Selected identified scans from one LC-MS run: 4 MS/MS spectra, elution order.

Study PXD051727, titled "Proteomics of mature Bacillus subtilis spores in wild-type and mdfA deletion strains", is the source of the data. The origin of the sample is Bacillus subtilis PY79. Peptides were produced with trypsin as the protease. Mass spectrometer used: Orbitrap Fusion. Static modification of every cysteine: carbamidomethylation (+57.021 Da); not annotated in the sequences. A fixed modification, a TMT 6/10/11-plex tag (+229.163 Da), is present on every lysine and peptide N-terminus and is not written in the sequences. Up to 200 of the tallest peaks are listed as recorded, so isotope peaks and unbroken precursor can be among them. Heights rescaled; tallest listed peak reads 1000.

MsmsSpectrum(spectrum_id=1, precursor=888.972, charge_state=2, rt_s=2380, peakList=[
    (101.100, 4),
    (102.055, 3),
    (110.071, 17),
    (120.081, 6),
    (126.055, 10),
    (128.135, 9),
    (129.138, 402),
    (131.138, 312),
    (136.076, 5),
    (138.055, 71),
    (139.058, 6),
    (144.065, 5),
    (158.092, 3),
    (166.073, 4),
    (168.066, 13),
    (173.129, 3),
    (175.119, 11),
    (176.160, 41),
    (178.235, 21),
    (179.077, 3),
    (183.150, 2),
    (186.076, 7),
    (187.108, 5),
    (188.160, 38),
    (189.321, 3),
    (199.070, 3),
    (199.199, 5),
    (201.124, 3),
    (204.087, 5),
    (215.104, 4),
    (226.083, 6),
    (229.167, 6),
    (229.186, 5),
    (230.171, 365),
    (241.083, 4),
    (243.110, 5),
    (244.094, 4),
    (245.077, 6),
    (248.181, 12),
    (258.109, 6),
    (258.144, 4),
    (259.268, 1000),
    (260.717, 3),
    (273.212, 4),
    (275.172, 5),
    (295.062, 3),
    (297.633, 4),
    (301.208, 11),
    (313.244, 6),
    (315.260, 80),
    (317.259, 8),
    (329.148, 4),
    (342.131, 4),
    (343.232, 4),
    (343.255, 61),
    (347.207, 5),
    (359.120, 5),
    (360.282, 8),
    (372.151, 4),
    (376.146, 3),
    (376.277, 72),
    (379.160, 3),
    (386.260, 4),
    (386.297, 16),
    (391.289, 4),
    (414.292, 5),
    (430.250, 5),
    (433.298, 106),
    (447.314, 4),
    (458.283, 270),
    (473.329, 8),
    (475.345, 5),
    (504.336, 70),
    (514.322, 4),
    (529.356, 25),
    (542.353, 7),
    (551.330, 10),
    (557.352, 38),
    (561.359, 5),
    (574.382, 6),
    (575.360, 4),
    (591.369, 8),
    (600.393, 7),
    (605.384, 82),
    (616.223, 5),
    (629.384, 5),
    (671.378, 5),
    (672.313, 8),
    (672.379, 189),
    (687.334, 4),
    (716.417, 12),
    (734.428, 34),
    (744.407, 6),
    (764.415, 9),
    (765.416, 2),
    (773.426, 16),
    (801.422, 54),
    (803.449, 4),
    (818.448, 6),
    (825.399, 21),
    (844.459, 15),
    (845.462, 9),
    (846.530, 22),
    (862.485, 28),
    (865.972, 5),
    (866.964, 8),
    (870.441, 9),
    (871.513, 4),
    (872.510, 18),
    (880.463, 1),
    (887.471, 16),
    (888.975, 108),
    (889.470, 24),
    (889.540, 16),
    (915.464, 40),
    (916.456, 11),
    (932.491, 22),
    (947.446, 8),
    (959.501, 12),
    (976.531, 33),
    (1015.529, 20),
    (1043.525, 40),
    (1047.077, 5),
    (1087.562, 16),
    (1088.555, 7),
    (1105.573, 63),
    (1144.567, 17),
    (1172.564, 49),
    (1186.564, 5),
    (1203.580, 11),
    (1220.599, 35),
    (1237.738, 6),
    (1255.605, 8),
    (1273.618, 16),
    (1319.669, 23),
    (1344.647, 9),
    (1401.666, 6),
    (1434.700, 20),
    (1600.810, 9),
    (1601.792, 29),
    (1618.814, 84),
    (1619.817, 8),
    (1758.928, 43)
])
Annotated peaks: 376.28 = y1 +K, 433.30 = y2 +G, 504.34 = y3 +A, 605.38 = y4 +T, 734.43 = y5 +E, 862.49 = y6 +Q, 976.53 = y7 +N, 1105.57 = y8 +E, 1220.60 = y9 +D, 1319.67 = y10 +V, 1434.70 = y11 +D, 343.26 = b1 +I, 458.28 = b2 +D, 557.35 = b3 +V, 672.38 = b4 +D, 801.42 = b5 +E, 915.46 = b6 +N, 1043.53 = b7 +Q, 1172.56 = b8 +E, 1273.62 = b9 +T, 1344.65 = b10 +A, 1401.67 = b11 +G, 716.42 = y5-H2O, 959.50 = y7-NH3, 1087.56 = y8-H2O, 1203.58 = y9-NH3, 1255.61 = b9-H2O, 315.26 = a1, 529.36 = a3, 773.43 = a5, 887.47 = a6, 1015.53 = a7, 1144.57 = a8, 880.46 = precursor-NH3++, 888.98 = precursor++, 187.11 = internal DV-CO, 215.10 = internal DV, 226.08 = internal EN-H2O, 243.11 = internal NQ, 244.09 = internal EN, 245.08 = internal DE, 258.11 = internal QE, 359.12 = internal DEN, 372.15 = internal ENQ, 102.06 = imm(E), 230.17 = tag ion, 128.14 = reporter ion, 129.14 = reporter ion, 131.14 = reporter ion, 889.47 = precursor++ iso1
Sequence: IDVDENQETAGK (confidence 0.99)
Intensity explained: 60%; From protein: Thioredoxin (trxA, P14949); Observed mass: 1775.929 Da

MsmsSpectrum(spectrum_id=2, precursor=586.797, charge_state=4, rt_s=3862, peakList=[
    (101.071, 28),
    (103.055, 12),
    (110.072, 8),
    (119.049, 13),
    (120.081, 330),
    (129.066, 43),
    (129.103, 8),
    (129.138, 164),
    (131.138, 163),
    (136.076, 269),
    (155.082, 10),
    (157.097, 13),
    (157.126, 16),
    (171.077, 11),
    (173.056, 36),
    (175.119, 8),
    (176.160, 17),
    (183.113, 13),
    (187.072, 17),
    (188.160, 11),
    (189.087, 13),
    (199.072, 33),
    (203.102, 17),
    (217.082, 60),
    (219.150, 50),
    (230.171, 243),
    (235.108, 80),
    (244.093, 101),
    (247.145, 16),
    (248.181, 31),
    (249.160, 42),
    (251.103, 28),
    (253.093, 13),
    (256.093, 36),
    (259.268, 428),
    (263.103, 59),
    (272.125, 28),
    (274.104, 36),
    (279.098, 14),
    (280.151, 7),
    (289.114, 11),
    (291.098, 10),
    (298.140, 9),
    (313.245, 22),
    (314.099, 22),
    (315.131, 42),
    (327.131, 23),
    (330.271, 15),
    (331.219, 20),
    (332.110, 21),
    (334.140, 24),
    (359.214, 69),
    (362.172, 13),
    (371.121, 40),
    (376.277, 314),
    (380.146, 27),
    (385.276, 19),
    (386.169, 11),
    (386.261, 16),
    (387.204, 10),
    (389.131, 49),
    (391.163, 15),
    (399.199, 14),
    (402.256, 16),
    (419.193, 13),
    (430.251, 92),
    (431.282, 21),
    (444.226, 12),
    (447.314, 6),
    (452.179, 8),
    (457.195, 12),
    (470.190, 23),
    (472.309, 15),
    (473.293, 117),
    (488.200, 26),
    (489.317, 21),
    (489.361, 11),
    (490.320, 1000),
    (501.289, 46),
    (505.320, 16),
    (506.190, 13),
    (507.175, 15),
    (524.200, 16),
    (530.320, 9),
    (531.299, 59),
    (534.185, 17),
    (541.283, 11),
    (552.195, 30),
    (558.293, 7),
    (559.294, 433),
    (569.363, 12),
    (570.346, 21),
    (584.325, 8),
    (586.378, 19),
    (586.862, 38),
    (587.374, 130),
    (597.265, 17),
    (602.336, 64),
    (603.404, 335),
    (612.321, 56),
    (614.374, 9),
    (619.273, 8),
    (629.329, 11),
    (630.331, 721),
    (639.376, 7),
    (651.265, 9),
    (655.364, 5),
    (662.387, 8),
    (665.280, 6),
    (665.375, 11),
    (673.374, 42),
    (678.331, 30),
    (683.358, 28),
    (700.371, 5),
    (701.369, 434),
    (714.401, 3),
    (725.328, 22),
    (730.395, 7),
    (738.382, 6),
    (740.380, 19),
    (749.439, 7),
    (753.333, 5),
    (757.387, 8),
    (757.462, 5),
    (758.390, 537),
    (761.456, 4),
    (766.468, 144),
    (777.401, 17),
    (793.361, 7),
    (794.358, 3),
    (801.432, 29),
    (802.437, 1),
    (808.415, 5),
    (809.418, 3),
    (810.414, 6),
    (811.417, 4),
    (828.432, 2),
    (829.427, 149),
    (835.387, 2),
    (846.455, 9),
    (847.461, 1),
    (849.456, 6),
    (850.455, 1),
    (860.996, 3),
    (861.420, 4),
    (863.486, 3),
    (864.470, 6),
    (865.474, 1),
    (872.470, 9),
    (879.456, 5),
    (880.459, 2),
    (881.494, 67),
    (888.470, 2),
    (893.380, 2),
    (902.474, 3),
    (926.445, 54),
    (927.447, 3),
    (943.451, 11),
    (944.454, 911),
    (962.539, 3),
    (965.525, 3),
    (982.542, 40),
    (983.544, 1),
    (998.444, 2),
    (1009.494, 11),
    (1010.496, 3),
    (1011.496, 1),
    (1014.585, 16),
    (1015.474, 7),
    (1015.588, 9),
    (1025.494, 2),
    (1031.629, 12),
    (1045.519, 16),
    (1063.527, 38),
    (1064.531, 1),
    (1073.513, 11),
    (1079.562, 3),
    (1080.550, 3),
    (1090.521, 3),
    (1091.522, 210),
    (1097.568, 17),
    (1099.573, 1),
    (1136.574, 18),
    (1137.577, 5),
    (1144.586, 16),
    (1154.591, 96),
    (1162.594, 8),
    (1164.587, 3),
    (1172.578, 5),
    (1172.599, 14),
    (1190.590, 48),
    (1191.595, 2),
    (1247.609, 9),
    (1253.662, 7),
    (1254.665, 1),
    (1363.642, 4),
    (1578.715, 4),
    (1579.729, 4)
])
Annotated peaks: 376.28 = y1 +K, 490.32 = y2 +N, 603.40 = y3 +I, 766.47 = y4 +Y, 881.49 = y5 +D, 982.54 = y6 +T, 1097.57 = y7 +D, 1154.59 = y8 +G, 1253.66 = y9 +V, 359.21 = b1 +E, 430.25 = b2 +A, 559.29 = b3 +E, 630.33 = b4 +A, 701.37 = b5 +A, 758.39 = b6 +G, 829.43 = b7 +A, 944.45 = b8 +D, 1091.52 = b9 +F, 1190.59 = b10 +V, 1247.61 = b11 +G, 1578.72 = b14 +DTD, 472.31 = y2-H2O, 473.29 = y2-NH3, 749.44 = y4-NH3, 863.49 = y5-H2O, 864.47 = y5-NH3, 965.53 = y6-NH3, 1079.56 = y7-H2O, 1080.55 = y7-NH3, 1136.57 = y8-H2O, 541.28 = b3-H2O, 612.32 = b4-H2O, 683.36 = b5-H2O, 740.38 = b6-H2O, 926.45 = b8-H2O, 1073.51 = b9-H2O, 1172.58 = b10-H2O, 331.22 = a1, 402.26 = a2, 531.30 = a3, 602.34 = a4, 673.37 = a5, 730.40 = a6, 801.43 = a7, 1063.53 = a9, 1162.59 = a10, 1172.60 = precursor++, 101.07 = internal AG-CO, 129.07 = internal AG, 129.10 = internal VG-CO, 157.10 = internal VG, 173.06 = internal GD, 187.07 = internal AD, 189.09 = internal DT-CO, 199.07 = internal DT-H2O, 217.08 = internal DT, 219.15 = internal FV-CO, 235.11 = internal DF-CO, 244.09 = internal GAD, 247.15 = internal FV, 251.10 = internal DY-CO, 256.09 = internal GDT-H2O, 263.10 = internal DF, 272.13 = internal AEA, 274.10 = internal GDT, 279.10 = internal DY, 314.10 = internal DTD-H2O, 315.13 = internal AGAD, 332.11 = internal DTD, 334.14 = internal ADF, 362.17 = internal DFV, 380.15 = internal TDY, 389.13 = internal GDTD, 391.16 = internal GADF, 419.19 = internal DFVG, 120.08 = imm(F), 136.08 = imm(Y), 230.17 = tag ion, 129.14 = reporter ion, 131.14 = reporter ion, 802.44 = a7 iso1, 865.47 = y5-NH3 iso1, 927.45 = b8-H2O iso1, 983.54 = y6 iso1, 1064.53 = a9 iso1, 1137.58 = y8-H2O iso1, 1191.60 = b10 iso1, 1254.67 = y9 iso1, 1579.73 = b14 iso1
Sequence: EAEAAGADFVGDTDYINK (confidence 0.99)
Intensity explained: 82%; From protein: Large ribosomal subunit protein uL1 (rplA, Q06797); Observed mass: 2343.159 Da

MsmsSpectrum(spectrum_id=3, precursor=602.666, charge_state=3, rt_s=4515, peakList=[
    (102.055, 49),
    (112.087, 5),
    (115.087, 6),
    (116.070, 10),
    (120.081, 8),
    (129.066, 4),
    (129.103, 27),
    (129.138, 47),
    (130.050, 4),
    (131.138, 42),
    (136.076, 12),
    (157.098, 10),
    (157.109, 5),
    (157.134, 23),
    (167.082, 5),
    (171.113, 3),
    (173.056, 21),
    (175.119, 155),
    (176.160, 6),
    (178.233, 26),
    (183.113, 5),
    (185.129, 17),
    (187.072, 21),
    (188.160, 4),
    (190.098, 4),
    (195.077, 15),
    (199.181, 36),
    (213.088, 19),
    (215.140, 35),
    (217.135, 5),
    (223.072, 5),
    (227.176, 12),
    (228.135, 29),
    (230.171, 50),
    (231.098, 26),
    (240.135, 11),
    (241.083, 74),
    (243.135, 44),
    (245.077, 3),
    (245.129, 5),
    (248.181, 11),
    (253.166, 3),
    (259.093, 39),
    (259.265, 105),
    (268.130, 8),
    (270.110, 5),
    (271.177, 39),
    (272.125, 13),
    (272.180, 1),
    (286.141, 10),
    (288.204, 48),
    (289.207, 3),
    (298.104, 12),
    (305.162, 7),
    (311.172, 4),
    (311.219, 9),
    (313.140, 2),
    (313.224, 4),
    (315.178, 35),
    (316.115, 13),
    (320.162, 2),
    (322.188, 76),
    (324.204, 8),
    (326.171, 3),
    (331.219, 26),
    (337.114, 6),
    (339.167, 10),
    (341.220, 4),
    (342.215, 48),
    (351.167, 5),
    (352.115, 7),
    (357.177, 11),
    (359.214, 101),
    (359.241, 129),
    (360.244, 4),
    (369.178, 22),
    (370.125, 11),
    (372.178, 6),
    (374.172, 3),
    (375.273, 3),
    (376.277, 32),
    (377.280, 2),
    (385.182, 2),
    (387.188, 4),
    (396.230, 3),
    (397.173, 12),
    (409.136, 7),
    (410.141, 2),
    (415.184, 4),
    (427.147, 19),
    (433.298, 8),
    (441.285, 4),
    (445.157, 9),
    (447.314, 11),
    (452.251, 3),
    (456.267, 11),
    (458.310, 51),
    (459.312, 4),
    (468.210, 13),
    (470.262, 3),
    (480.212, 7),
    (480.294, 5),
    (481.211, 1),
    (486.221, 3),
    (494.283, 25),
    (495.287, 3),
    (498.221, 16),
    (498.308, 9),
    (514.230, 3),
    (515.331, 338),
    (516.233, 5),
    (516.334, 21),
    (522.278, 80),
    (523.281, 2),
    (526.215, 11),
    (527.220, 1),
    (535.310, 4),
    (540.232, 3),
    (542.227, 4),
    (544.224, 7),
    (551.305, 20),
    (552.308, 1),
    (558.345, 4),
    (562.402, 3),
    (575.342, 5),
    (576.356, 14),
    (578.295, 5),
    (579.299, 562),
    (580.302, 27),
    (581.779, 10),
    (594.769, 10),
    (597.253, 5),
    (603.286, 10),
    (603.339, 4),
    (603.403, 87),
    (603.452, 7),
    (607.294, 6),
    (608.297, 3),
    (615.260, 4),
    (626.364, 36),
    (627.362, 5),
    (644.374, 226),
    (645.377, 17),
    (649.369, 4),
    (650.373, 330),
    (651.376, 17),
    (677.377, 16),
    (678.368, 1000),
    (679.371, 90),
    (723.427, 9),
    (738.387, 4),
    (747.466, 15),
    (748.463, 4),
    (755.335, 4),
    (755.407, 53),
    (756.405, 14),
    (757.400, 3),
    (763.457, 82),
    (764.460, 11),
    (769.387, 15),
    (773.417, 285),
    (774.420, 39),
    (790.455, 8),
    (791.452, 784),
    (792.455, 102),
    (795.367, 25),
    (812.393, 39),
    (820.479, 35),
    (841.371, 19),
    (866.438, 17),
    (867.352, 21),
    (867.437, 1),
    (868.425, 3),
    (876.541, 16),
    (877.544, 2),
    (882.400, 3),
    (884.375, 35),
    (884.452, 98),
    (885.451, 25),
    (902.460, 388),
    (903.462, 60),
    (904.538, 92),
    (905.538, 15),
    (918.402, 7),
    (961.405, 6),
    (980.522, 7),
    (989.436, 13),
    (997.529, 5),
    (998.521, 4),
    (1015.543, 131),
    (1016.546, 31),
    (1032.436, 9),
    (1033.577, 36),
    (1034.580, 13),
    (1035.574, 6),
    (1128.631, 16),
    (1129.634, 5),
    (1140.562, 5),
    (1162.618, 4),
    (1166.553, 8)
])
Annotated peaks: 175.12 = y1 +R, 288.20 = y2 +L, 359.24 = y3 +A, 458.31 = y4 +V, 515.33 = y5 +G, 644.37 = y6 +E, 773.42 = y7 +E, 902.46 = y8 +E, 1015.54 = y9 +I, 1128.63 = y10 +L, 359.21 = b1 +E, 522.28 = b2 +Y, 579.30 = b3 +G, 678.37 = b4 +V, 791.45 = b5 +L, 904.54 = b6 +I, 1033.58 = b7 +E, 1162.62 = b8 +E, 157.11 = y1-H2O, 271.18 = y2-NH3, 342.22 = y3-NH3, 441.29 = y4-NH3, 498.31 = y5-NH3, 626.36 = y6-H2O, 755.41 = y7-H2O, 884.45 = y8-H2O, 997.53 = y9-H2O, 331.22 = a1, 494.28 = a2, 551.31 = a3, 650.37 = a4, 763.46 = a5, 876.54 = a6, 129.10 = internal GV-CO, 157.10 = internal GV, 157.13 = internal AL-CO, 171.11 = internal VA, 185.13 = internal AL, 187.07 = internal EG, 199.18 = internal LI-CO, 215.14 = internal IE-CO, 227.18 = internal LI, 228.14 = internal GVA, 231.10 = internal EE-CO, 241.08 = internal EE-H2O, 243.14 = internal IE, 259.09 = internal EE, 268.13 = internal EGV-H2O, 286.14 = internal EGV, 298.10 = internal EEG-H2O, 316.12 = internal EEG, 320.16 = internal YGV, 341.22 = internal GVAL, 357.18 = internal EGVA, 372.18 = internal IEE, 415.18 = internal EEGV, 445.16 = internal EEEG, 102.06 = imm(E), 112.09 = imm(R-NH3), 136.08 = imm(Y), 230.17 = tag ion, 129.14 = reporter ion, 131.14 = reporter ion, 272.18 = y2-NH3 iso1, 289.21 = y2 iso1, 360.24 = y3 iso1, 459.31 = y4 iso1, 495.29 = a2 iso1, 516.33 = y5 iso1, 523.28 = b2 iso1, 552.31 = a3 iso1, 580.30 = b3 iso1, 627.36 = y6-H2O iso1, 645.38 = y6 iso1, 651.38 = a4 iso1, 679.37 = b4 iso1, 756.41 = y7-H2O iso1, 764.46 = a5 iso1, 774.42 = y7 iso1, 792.46 = b5 iso1, 877.54 = a6 iso1, 885.45 = y8-H2O iso1, 903.46 = y8 iso1, 905.54 = b6 iso1, 1016.55 = y9 iso1, 1034.58 = b7 iso1, 1129.63 = y10 iso1
Sequence: EYGVLIEEEGVALR (confidence 0.99)
Intensity explained: 84%; From protein: Putative peroxiredoxin YkuU (ykuU, O34564); Observed mass: 1804.976 Da

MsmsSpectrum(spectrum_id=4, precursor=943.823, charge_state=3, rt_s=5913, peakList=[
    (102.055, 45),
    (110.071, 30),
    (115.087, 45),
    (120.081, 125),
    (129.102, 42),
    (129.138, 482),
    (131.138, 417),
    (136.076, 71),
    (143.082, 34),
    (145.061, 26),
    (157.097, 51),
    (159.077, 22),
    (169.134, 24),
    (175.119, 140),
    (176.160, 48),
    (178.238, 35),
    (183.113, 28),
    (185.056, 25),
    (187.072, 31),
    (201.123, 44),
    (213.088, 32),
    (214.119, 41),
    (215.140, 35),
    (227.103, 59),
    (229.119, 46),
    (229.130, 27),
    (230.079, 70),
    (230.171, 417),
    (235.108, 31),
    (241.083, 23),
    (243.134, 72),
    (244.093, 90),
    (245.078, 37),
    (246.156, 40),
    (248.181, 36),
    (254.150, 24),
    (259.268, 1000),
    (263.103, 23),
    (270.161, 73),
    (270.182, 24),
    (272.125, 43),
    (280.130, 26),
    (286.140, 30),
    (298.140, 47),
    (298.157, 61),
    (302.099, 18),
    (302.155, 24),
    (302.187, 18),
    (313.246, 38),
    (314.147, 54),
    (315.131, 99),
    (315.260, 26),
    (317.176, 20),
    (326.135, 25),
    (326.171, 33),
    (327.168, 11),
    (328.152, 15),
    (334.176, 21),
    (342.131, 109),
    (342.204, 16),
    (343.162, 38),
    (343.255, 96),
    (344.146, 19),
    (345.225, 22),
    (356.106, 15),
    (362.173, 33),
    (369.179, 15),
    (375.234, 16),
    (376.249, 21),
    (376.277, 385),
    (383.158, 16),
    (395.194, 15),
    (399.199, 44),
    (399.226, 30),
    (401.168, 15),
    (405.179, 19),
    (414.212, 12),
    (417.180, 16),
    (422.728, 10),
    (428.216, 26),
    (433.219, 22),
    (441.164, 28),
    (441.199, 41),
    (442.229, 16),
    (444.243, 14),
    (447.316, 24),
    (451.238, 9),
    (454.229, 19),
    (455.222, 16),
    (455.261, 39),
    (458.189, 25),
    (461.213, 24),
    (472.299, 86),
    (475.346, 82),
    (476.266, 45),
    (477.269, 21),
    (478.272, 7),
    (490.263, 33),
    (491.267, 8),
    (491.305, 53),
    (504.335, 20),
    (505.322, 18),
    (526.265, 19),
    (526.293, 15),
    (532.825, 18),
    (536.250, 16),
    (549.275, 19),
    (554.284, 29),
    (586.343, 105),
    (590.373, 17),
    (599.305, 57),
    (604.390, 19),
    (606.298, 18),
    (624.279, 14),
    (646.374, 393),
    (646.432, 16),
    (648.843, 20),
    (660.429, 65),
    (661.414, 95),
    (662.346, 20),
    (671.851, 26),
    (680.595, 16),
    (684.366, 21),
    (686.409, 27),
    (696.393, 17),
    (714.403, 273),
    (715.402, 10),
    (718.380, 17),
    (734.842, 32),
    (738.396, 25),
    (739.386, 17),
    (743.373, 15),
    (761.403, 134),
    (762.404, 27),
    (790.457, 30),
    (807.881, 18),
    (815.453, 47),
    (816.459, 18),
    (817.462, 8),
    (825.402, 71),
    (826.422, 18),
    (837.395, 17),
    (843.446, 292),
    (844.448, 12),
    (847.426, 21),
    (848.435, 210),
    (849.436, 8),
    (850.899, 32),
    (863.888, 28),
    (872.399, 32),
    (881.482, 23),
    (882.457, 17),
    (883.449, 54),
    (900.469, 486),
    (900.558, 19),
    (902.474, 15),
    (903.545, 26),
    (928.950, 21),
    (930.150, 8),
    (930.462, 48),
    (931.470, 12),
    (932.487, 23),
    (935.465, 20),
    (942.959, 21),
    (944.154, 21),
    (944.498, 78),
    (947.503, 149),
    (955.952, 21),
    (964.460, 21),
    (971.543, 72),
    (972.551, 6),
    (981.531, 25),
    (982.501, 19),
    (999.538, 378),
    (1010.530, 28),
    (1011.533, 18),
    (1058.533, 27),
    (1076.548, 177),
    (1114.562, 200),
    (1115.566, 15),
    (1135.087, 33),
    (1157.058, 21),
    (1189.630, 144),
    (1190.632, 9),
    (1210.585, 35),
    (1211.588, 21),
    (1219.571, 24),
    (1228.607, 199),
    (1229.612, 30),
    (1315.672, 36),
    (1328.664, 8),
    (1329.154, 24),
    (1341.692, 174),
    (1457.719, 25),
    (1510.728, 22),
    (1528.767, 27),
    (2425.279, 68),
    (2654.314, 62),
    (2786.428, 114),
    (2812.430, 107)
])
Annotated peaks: 175.12 = y1 +R, 246.16 = y2 +A, 345.23 = y3 +V, 476.27 = y4 +M, 646.37 = y6 +GL, 761.40 = y7 +D, 848.44 = y8 +S, 947.50 = y9 +V, 1076.55 = y10 +E, 1189.63 = y11 +L, 1058.53 = y20++, 343.26 = b1 +I, 472.30 = b2 +E, 586.34 = b3 +N, 714.40 = b4 +Q, 843.45 = b5 +E, 900.47 = b6 +G, 999.54 = b7 +V, 1114.56 = b8 +D, 1228.61 = b9 +N, 1341.69 = b10 +I, 229.13 = y2-NH3, 696.39 = b4-H2O, 826.42 = b5-NH3, 882.46 = b6-H2O, 981.53 = b7-H2O, 982.50 = b7-NH3, 1510.73 = b12-NH3, 315.26 = a1, 686.41 = a4, 815.45 = a5, 971.54 = a7, 129.10 = internal GV-CO, 157.10 = internal GV, 159.08 = internal EG-CO, 187.07 = internal EG, 201.12 = internal ID-CO, 215.14 = internal LE-CO, 229.12 = internal ID, 230.08 = internal DN, 243.13 = internal LE, 244.09 = internal EN, 272.13 = internal GVD, 286.14 = internal EGV, 302.16 = internal GLM, 315.13 = internal QEG, 342.20 = internal LEV, 343.16 = internal DNI, 401.17 = internal EGVD, 417.18 = internal DGLM, 442.23 = internal VDNI, 458.19 = internal DNID, 102.06 = imm(E), 230.17 = tag ion, 129.14 = reporter ion, 131.14 = reporter ion, 477.27 = y4 iso1, 478.27 = y4 iso2, 715.40 = b4 iso1, 762.40 = y7 iso1, 816.46 = a5 iso1, 817.46 = a5 iso2, 844.45 = b5 iso1, 849.44 = y8 iso1, 972.55 = a7 iso1, 1115.57 = b8 iso1, 1190.63 = y11 iso1, 1229.61 = b9 iso1
Sequence: IENQEGVDNIDAILEVSDGLMVAR (confidence 0.99)
Intensity explained: 54%; From protein: Pyruvate kinase (pyk, P80885); Observed mass: 2828.447 Da